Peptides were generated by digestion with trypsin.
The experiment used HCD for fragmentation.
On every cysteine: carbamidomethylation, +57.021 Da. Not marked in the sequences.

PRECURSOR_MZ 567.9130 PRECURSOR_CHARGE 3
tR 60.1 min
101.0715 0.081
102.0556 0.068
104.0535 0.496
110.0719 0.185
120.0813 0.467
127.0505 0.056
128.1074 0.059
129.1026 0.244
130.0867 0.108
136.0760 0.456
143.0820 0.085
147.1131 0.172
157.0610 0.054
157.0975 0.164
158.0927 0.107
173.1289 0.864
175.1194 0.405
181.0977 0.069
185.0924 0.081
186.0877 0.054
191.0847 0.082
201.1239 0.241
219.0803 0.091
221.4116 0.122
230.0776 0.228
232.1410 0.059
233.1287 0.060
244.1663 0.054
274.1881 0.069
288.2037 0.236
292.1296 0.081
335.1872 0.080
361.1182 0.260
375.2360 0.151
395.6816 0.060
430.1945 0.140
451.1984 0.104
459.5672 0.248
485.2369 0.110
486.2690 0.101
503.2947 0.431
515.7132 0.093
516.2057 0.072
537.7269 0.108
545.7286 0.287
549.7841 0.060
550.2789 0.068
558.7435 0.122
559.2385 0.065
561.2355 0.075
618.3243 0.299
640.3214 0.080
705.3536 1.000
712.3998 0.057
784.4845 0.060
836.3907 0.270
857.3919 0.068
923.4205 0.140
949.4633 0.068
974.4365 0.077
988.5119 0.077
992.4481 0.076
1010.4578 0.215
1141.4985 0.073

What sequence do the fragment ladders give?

The precursor is at m/z 567.9130, its charge is 3+, and its neutral mass is 1700.717 Da.

The y series is read from the C-terminus and starts from water plus a proton (19.018):
y1 175.1194: +156.1016 = R
y2 274.1881: +99.0687 = V
y3 375.2360: +101.0479 = T
y4 503.2947: +128.0587 = Q
y5 618.3243: +115.0296 = D
y6 705.3536: +87.0293 = S
y7 836.3907: +131.0371 = M
y8 923.4205: +87.0298 = S
y9 1010.4578: +87.0373 = S
y10 1141.4985: +131.0407 = M
Taking the last y ion from MH+ leaves 560.23 = unidentified residues

The b ions, taken from the N-terminus, build up from a proton (1.007):
b2 201.1239: +200.1166 = possibly L/I + S, or T + V
b4 430.1945: +229.0706 = possibly D + N
b5 561.2355: +131.0410 = M

Result: <200.1166><229.0706>MMSSMSDQTVR, incomplete where a mass is shown.

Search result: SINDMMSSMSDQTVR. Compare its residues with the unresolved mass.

200.1166: SI, 200.116 by calculation
229.0706: ND, 229.070 by calculation
Its calculated mass is 1700.717 Da, and the precursor gives 1700.717.

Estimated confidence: confident, 99%
Fragment assignments: y1 = 175.1194, y2 = 274.1881, y3 = 375.2360, y4 = 503.2947, y5 = 618.3243, y6 = 705.3536, y7 = 836.3907, y8 = 923.4205, y9 = 1010.4578, y10 = 1141.4985, b2 = 201.1239, b4 = 430.1945, b5 = 561.2355, y1-NH3 = 158.0927, y4-NH3 = 486.2690, y9-H2O = 992.4481, a2 = 173.1289, MS-CO internal = 191.0847, MS internal = 219.0803, ND internal = 230.0776, NDM internal = 361.1182, imm. Q = 101.0715, imm. M = 104.0535